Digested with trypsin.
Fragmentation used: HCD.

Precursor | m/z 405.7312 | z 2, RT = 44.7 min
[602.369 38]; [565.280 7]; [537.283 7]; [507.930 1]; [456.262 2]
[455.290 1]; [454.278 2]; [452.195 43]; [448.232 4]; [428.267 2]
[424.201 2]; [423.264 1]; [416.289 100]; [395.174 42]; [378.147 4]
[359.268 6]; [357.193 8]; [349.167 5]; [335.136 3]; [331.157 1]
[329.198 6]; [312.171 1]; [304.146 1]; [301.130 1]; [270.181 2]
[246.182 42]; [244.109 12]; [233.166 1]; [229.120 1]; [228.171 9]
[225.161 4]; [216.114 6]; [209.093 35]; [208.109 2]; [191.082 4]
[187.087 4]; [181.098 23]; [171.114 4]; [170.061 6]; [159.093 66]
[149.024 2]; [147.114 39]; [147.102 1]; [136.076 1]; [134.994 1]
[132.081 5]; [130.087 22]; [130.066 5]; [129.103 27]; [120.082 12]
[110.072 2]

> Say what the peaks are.
y1 = 147.114; y2 = 246.182; y3 = 359.268; y4 = 416.289; y5 = 602.369; b2 = 209.093; b3 = 395.174; b4 = 452.195; b5 = 565.280; y1-H2O = 129.103; y1-NH3 = 130.087; y2-H2O = 228.171; b2-H2O = 191.082; b3-NH3 = 378.147; a2 = 181.098; a4 = 424.201; a5 = 537.283; internal-GL = 171.114; internal-WG-CO = 216.114; internal-WG = 244.109; internal-GLV = 270.181; internal-WGL = 357.193; internal-WGLV = 456.262; imm W = 159.093

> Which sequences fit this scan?
  [Gln->pyro-Glu]-QPWGLVK [99%]

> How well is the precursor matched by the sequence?
The mass error is +5.3 ppm, as the calculated m/z is 405.7291.